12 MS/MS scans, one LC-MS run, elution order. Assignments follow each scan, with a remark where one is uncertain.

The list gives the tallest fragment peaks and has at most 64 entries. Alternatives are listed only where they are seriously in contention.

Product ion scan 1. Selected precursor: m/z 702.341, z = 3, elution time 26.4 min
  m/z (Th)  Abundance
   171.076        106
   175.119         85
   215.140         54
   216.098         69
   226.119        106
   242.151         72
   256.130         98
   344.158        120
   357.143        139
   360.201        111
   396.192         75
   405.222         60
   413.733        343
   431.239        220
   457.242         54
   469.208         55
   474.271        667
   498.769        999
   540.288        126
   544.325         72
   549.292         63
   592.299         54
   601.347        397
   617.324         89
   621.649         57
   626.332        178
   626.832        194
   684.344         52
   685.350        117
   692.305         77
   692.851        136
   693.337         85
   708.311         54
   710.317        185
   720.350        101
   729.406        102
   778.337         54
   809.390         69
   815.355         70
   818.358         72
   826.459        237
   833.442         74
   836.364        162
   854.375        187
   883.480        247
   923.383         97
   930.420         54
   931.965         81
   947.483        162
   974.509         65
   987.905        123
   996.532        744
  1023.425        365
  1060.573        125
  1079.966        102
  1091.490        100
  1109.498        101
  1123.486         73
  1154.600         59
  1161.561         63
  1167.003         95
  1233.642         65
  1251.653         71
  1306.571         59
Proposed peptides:
* GSP[+15.9949]GADGPAGAPGTP[+15.9949]GPQGIAGQR - very weak, 35%
* another sequence or form - moderate, 65%
Peak annotations:
175.119	y(1)
360.201	y(3)
431.239	y(4)
544.325	y(5)
601.347	y(6)
729.406	y(7)
826.459	y(8)
413.733	y(8)^2
883.480	y(9)
996.532	y(10)
498.769	y(10)^2
549.292	y(11)^2
1154.600	y(12)
1251.653	y(13)
626.332	y(13)^2
854.375	b(11)
1109.498	b(14)
405.222	y(8)-17^2
540.288	y(11)-18^2
1233.642	y(13)-18
617.324	y(13)-18^2
836.364	b(11)-18
1091.490	b(14)-18
171.076	P[+15.9949]G internal
226.119	PQ internal
242.151	GIA internal
256.130	PGT internal
357.143	P[+15.9949]GAD internal
396.192	P[+15.9949]GPQ internal
626.832	y(13)^2 isotope

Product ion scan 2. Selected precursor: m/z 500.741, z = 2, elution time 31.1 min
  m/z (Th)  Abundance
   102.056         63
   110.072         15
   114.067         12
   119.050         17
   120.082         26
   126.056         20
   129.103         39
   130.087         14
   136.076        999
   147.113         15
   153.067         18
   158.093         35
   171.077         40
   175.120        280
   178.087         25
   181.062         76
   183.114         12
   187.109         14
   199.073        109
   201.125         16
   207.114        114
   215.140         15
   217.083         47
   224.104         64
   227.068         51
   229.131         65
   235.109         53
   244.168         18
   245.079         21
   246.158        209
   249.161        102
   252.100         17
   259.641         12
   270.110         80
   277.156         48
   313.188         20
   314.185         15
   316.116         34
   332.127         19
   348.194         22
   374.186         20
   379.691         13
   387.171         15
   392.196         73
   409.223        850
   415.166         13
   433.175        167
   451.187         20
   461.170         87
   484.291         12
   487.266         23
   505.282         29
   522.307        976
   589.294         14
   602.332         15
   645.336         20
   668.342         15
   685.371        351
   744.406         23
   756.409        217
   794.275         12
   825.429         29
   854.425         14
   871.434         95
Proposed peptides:
* ES[+27.9949]AYLYAR - weak, 60%
* [+27.9949]-ESAYLYAR - very weak, 30%
Peak annotations for the leading candidate:
175.120	y(1)
246.158	y(2)
409.223	y(3)
522.307	y(4)
685.371	y(5)
756.409	y(6)
871.434	y(7)
245.079	b(2)
316.116	b(3)
158.093	y(1)-17
229.131	y(2)-17
392.196	y(3)-17
505.282	y(4)-17
668.342	y(5)-17
227.068	b(2)-18
461.170	b(4)-18
102.056	a(1)
217.083	a(2)
207.114	AY-28 internal
235.109	AY internal
249.161	YL-28 internal
277.156	YL internal
348.194	AYL internal
136.076	imm. Y

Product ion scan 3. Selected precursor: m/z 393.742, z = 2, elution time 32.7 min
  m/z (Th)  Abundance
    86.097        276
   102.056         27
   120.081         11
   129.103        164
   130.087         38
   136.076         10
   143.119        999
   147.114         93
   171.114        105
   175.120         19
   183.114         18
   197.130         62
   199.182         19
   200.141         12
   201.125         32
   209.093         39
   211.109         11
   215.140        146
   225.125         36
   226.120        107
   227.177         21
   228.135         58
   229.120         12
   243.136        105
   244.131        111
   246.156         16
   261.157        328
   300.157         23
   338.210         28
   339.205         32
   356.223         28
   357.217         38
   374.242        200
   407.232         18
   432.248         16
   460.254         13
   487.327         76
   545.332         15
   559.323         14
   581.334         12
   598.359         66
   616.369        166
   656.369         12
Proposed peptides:
* GIEILNK - strong, 90%
Formula: C35H63N9O11
Calculated mass: 785.4647 Da
Backbone bonds with an ion: 5 of 6
Peak annotations:
147.114	y(1)
261.157	y(2)
374.242	y(3)
487.327	y(4)
616.369	y(5)
171.114	b(2)
300.157	b(3)
129.103	y(1)-18
130.087	y(1)-17
244.131	y(2)-17
357.217	y(3)-17
598.359	y(5)-18
356.223	y(6)-18^2
143.119	a(2)
199.182	IL-28 internal
200.141	LN-28 internal
215.140	IE-28 internal
225.125	IE-18 internal
227.177	IL internal
228.135	LN internal
243.136	IE internal
86.097	imm. L/I
102.056	imm. E

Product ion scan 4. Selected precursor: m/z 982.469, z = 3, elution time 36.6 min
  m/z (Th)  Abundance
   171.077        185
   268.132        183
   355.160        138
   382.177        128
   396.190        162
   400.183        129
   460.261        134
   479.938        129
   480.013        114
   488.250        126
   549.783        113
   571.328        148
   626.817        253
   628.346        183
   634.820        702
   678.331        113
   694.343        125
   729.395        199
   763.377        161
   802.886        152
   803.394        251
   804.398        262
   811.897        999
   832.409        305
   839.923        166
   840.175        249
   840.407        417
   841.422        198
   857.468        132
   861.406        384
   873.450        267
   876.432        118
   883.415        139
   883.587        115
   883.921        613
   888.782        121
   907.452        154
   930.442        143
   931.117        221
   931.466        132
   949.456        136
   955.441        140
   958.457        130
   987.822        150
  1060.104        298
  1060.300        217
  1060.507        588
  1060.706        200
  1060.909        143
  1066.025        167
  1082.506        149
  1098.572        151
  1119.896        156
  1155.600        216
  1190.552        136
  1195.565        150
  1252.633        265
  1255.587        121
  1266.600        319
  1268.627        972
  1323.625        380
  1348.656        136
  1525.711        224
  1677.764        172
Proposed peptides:
* GPTGSP[+15.9949]GTSGP[+15.9949]PGLAGPP[+15.9949]GSP[+15.9949]GPQGSTGP[+15.9949]P[+15.9949]GIR - very weak, 30%
* GPTGSPGTSGP[+15.9949]P[+15.9949]GLAGPP[+15.9949]GSP[+15.9949]GPQGSTGP[+15.9949]P[+15.9949]GIR - very weak, 5%
* another sequence or form - moderate, 65%
Peak annotations for the leading candidate:
571.328	y(5)
628.346	y(6)
729.395	y(7)
873.450	y(9)
1098.572	y(11)
549.783	y(11)^2
1155.600	y(12)
1268.627	y(13)
634.820	y(13)^2
678.331	y(14)^2
1525.711	y(16)
763.377	y(16)^2
811.897	y(17)^2
840.407	y(18)^2
1066.025	y(23)^2
931.117	y(31)^3
400.183	b(5)
1195.565	b(14)
1266.600	b(15)
1323.625	b(16)
1677.764	b(20)
802.886	y(17)-18^2
803.394	y(17)-17^2
382.177	b(5)-18
171.077	P[+15.9949]G internal
268.132	GP[+15.9949]P internal
355.160	SGP[+15.9949]P internal
396.190	P[+15.9949]GPQ internal

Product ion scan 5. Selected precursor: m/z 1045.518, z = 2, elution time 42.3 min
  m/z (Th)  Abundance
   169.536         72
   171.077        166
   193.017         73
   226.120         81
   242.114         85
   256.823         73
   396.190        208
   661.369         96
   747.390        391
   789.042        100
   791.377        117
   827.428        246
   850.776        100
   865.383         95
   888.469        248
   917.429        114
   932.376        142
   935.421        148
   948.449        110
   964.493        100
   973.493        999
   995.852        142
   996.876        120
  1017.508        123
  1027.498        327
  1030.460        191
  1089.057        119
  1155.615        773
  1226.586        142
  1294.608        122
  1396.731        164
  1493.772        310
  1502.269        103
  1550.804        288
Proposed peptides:
* GSP[+15.9949]GPQGPP[+15.9949]GAP[+15.9949]GPGGISGITGAR - very weak, 20%
* GSP[+15.9949]GPQGPP[+15.9949]GAPGP[+15.9949]GGISGITGAR - very weak, 20%
* another sequence or form - weak, 60%
Peak annotations for the leading candidate:
661.369	y(7)
1155.615	y(13)
1396.731	y(16)
1493.772	y(17)
747.390	y(17)^2
1550.804	y(18)
888.469	y(20)^2
973.493	y(22)^2
935.421	b(11)
964.493	y(22)-18^2
917.429	b(11)-18
1030.460	b(12)-18
171.077	P[+15.9949]G internal
226.120	PQ internal
242.114	P[+15.9949]GA internal
396.190	P[+15.9949]GPQ internal

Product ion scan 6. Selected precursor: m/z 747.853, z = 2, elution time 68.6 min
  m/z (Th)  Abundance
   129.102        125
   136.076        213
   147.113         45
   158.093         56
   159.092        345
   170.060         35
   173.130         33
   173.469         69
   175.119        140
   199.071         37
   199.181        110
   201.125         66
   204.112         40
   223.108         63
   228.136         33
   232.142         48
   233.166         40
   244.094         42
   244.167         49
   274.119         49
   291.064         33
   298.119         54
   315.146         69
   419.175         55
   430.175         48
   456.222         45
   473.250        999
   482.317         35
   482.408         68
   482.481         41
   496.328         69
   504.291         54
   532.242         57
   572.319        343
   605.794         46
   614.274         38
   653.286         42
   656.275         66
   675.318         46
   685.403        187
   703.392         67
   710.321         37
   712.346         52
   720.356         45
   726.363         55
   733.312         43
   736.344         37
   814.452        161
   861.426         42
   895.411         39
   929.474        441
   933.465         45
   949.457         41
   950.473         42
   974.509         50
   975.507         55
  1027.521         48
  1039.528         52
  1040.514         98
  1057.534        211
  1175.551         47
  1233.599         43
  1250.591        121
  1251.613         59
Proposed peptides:
* YSWQDEIVPGSGR at M+1 - very strong, 99%
Formula: C66H96N18O22
Calculated mass: 1492.6947 Da
Backbone bonds with an ion: 9 of 12
Peak annotations:
175.119	y(1)
232.142	y(2)
473.250	y(5)
572.319	y(6)
685.403	y(7)
814.452	y(8)
929.474	y(9)
1057.534	y(10)
1175.551	b(10)
158.093	y(1)-17
456.222	y(5)-17
1039.528	y(10)-18
1040.514	y(10)-17
419.175	b(3)-18
223.108	a(2)
244.094	QD internal
274.119	SW internal
315.146	WQ internal
430.175	WQD internal
136.076	imm. Y
159.092	imm. W

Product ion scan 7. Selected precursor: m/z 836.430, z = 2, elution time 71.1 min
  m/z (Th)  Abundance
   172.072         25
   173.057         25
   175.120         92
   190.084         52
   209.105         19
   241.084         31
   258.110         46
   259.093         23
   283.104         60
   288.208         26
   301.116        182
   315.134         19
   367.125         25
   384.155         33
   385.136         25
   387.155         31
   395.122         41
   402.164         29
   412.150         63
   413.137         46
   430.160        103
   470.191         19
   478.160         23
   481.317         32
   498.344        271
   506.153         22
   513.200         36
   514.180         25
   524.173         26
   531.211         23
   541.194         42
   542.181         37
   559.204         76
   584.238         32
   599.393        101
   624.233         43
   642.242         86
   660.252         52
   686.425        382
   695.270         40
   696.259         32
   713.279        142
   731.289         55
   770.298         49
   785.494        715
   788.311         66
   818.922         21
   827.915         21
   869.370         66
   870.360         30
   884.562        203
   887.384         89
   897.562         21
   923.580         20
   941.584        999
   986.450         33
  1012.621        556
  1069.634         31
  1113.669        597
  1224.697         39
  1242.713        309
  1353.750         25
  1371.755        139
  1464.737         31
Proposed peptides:
* N[+0.9840]GQEETAGVVSTPLIR - very strong, 99%
Formula: C70H118N20O27
Calculated mass: 1670.8475 Da
Backbone bonds with an ion: 13 of 15
Peak annotations:
175.120	y(1)
288.208	y(2)
498.344	y(4)
599.393	y(5)
686.425	y(6)
785.494	y(7)
884.562	y(8)
941.584	y(9)
1012.621	y(10)
1113.669	y(11)
1242.713	y(12)
1371.755	y(13)
173.057	b(2)
301.116	b(3)
430.160	b(4)
559.204	b(5)
660.252	b(6)
731.289	b(7)
788.311	b(8)
887.384	b(9)
986.450	b(10)
481.317	y(4)-17
923.580	y(9)-18
1224.697	y(12)-18
1353.750	y(13)-18
283.104	b(3)-18
412.150	b(4)-18
413.137	b(4)-17
541.194	b(5)-18
542.181	b(5)-17
642.242	b(6)-18
713.279	b(7)-18
770.298	b(8)-18
869.370	b(9)-18
870.360	b(9)-17
402.164	a(4)
531.211	a(5)
241.084	EE-18 internal
258.110	QE internal
259.093	EE internal
315.134	GQE internal
387.155	QEE internal

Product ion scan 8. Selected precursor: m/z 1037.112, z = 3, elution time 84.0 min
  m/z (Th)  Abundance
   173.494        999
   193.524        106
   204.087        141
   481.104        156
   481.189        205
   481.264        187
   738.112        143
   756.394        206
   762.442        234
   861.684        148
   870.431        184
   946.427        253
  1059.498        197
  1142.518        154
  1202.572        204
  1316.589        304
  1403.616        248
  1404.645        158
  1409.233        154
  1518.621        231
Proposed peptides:
* MKEEEVEALM[+15.9949]AGQEDSN[+0.9840]GC[+58.0055]INYEAFVK - moderate, 80%
* MKEEEVEALM[+15.9949]AGQEDSNGC[+58.0055]IN[+0.9840]YEAFVK - very weak, 5%
* another sequence or form - very weak, 15%
Peak annotations for the leading candidate:
756.394	y(6)
870.431	y(7)
1316.589	y(11)
1403.616	y(12)
1518.621	y(13)
946.427	b(8)
1059.498	b(9)

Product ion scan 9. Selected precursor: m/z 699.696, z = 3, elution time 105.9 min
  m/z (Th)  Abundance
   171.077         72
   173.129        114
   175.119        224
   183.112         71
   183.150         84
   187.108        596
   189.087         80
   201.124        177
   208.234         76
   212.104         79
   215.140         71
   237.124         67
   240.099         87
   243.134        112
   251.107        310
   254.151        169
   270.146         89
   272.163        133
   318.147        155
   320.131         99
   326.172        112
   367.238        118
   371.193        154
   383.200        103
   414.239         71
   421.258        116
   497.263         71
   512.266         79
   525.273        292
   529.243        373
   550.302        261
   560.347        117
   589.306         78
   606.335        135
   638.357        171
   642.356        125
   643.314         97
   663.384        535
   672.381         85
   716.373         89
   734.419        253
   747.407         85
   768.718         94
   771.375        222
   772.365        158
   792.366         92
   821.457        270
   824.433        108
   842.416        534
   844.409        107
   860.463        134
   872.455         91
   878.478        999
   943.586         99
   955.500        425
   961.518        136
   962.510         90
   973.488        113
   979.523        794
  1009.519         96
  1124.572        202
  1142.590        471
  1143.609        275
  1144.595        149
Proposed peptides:
* [+42.0106]-M[+15.9949]KPLDGAALYTGSALEFVR - weak, 55%
* M[+15.9949]K[+42.0106]PLDGAALYTGSALEFVR - very weak, 15%
* [+42.0106]-MKP[+15.9949]LDGAALYTGSALEFVR - very weak, 15%
* another sequence or form - very weak, 15%
Peak annotations for the leading candidate:
175.119	y(1)
421.258	y(3)
550.302	y(4)
663.384	y(5)
734.419	y(6)
821.457	y(7)
878.478	y(8)
979.523	y(9)
1142.590	y(10)
318.147	b(2)
643.314	b(5)
771.375	b(7)
842.416	b(8)
955.500	b(9)
860.463	y(8)-18
961.518	y(9)-18
962.510	y(9)-17
1124.572	y(10)-18
254.151	b(2)-64
215.140	LE-28 internal
243.134	LE internal
272.163	SAL internal
326.172	PLD internal
525.273	PLDGAA internal

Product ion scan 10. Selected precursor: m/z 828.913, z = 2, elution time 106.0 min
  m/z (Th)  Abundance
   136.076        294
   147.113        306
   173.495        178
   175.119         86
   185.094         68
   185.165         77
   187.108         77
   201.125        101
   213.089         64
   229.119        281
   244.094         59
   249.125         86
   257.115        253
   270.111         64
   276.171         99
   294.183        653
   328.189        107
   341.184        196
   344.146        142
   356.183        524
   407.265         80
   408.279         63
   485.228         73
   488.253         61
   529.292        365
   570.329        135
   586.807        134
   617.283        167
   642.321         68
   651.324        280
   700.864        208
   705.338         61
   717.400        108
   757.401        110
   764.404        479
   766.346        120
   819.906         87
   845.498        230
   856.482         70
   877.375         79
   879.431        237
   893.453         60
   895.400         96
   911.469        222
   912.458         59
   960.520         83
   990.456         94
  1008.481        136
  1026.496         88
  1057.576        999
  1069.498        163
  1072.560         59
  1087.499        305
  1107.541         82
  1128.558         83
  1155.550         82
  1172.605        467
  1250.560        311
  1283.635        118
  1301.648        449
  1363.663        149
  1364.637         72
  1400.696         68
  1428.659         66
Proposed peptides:
* [+27.9949]-DIVEDPDKFYIFK - strong, 85%
* another sequence or form - very weak, 15%
Formula: C79H113N15O24
Calculated mass: 1655.8083 Da
Backbone bonds with an ion: 12 of 12
Peak annotations:
147.113	y(1)
294.183	y(2)
407.265	y(3)
570.329	y(4)
717.400	y(5)
845.498	y(6)
960.520	y(7)
1057.576	y(8)
529.292	y(8)^2
1172.605	y(9)
586.807	y(9)^2
1301.648	y(10)
651.324	y(10)^2
1400.696	y(11)
700.864	y(11)^2
757.401	y(12)^2
257.115	b(2)
356.183	b(3)
485.228	b(4)
1087.499	b(9)
1250.560	b(10)
1363.663	b(11)
276.171	y(2)-18
1283.635	y(10)-18
642.321	y(10)-18^2
1069.498	b(9)-18
229.119	a(2)
328.189	a(3)
819.906	p-18^2
185.094	DP-28 internal
213.089	DP internal
341.184	PDK internal
344.146	VED internal
488.253	PDKF internal
764.404	PDKFYI internal
136.076	imm. Y

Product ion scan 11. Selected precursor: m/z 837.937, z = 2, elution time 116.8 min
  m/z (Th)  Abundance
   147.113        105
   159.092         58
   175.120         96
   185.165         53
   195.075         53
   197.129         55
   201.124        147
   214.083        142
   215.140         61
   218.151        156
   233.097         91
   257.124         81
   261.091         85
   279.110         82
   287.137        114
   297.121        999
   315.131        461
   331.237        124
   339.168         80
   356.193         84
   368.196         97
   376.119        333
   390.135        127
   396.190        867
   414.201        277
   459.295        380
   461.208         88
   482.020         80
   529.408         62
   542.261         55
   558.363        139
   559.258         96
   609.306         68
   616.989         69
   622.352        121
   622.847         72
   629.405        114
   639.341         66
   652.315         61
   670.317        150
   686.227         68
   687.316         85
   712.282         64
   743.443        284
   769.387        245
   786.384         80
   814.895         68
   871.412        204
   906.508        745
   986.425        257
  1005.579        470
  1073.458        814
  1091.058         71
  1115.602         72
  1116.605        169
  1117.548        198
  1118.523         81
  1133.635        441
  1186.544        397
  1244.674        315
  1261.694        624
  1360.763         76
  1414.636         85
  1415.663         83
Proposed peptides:
* [+27.9949]-GQTVQQVYNAVGALAK - strong, 90%
Formula: C73H119N21O24
Calculated mass: 1673.8737 Da
Backbone bonds with an ion: 13 of 15
Peak annotations:
147.113	y(1)
218.151	y(2)
331.237	y(3)
459.295	y(5)
558.363	y(6)
629.405	y(7)
743.443	y(8)
906.508	y(9)
1005.579	y(10)
1133.635	y(11)
1261.694	y(12)
1360.763	y(13)
214.083	b(2)
315.131	b(3)
414.201	b(4)
542.261	b(5)
670.317	b(6)
769.387	b(7)
201.124	y(2)-17
1116.605	y(11)-17
1244.674	y(12)-17
297.121	b(3)-18
396.190	b(4)-18
287.137	a(3)
257.124	QQ internal
356.193	VQQ internal

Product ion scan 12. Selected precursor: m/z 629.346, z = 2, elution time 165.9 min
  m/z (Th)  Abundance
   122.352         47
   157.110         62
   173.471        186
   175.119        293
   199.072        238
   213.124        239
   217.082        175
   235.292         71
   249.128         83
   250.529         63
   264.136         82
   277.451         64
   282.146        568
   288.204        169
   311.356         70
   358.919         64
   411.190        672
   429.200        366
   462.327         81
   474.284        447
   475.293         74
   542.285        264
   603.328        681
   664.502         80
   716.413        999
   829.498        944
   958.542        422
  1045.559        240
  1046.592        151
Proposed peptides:
* [+27.9949]-LASELLEWIR - strong, 90%
Formula: C58H92N14O17
Calculated mass: 1256.6765 Da
Backbone bonds with an ion: 8 of 9
Peak annotations:
175.119	y(1)
288.204	y(2)
474.284	y(3)
603.328	y(4)
716.413	y(5)
829.498	y(6)
958.542	y(7)
213.124	b(2)
429.200	b(4)
542.285	b(5)
157.110	y(1)-18
282.146	b(3)-18
411.190	b(4)-18
199.072	SE-18 internal
217.082	SE internal

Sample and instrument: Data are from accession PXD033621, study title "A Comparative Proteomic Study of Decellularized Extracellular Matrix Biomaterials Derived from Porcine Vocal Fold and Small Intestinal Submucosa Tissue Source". This one is from Sus scrofa. The sample: material: vocal fold; treatment: decellularized. Enzyme: trypsin. Instrument used: Orbitrap Fusion.